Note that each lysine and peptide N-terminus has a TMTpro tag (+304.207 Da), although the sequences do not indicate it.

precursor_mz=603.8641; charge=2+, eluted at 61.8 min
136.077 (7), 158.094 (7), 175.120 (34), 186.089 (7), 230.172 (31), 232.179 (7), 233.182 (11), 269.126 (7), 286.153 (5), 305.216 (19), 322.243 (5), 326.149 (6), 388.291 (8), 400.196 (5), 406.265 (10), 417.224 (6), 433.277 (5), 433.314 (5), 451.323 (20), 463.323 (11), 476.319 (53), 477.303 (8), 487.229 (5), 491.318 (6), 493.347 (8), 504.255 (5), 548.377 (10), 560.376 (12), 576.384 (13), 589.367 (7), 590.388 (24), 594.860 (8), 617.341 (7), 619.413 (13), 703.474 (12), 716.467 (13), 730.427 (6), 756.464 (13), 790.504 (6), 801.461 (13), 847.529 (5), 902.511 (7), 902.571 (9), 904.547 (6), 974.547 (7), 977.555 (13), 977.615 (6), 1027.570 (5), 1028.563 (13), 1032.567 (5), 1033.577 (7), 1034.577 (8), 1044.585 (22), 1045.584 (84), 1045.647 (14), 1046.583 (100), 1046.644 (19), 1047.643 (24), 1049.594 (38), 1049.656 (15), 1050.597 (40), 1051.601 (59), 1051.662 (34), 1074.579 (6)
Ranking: {"TALLSGGQR": "99%"}
Modifications: only the fixed ones
Explained intensity: 19%
Cleavages seen: 8 of 8
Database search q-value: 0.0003
From protein: ATP-binding cassette subfamily G member 4 (Abcg4, Q91WA9)
Position in protein: 198-206
Species: Mus musculus
Order taken from the database: none
Peak labels:
136.077 7 n/a
158.094 7 y1-NH3
175.120 34 y1
186.089 7 n/a
230.172 31 n/a
232.179 7 n/a
233.182 11 n/a
269.126 7 n/a
286.153 5 y2-NH3
305.216 19 intact tag
322.243 5 n/a
326.149 6 n/a
388.291 8 n/a
400.196 5 y4-NH3
406.265 10 b1
417.224 6 y4
433.277 5 n/a
433.314 5 n/a
451.323 20 n/a
463.323 11 n/a
476.319 53 n/a
477.303 8 b2
487.229 5 y5-NH3
491.318 6 n/a
493.347 8 n/a
504.255 5 y5
548.377 10 n/a
560.376 12 n/a
576.384 13 n/a
589.367 7 n/a
590.388 24 b3
594.860 8 precursor-H2O++
617.341 7 y6
619.413 13 n/a
703.474 12 b4
716.467 13 n/a
730.427 6 y7
756.464 13 n/a
790.504 6 b5
801.461 13 y8
847.529 5 b6
902.511 7 n/a
902.571 9 n/a
904.547 6 b7
974.547 7 n/a
977.555 13 n/a
977.615 6 n/a
1027.570 5 n/a
1028.563 13 n/a
1032.567 5 n/a
1033.577 7 n/a
1034.577 8 n/a
1044.585 22 n/a
1045.584 84 n/a
1045.647 14 n/a
1046.583 100 n/a
1046.644 19 n/a
1047.643 24 n/a
1049.594 38 n/a
1049.656 15 n/a
1050.597 40 n/a
1051.601 59 n/a
1051.662 34 n/a
1074.579 6 n/a

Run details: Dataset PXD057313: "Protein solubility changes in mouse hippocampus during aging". Species of origin: Mus musculus. The protein sample was treated with trypsin for digestion. Instrument used: Orbitrap Exploris 480. Fragmentation used: HCD.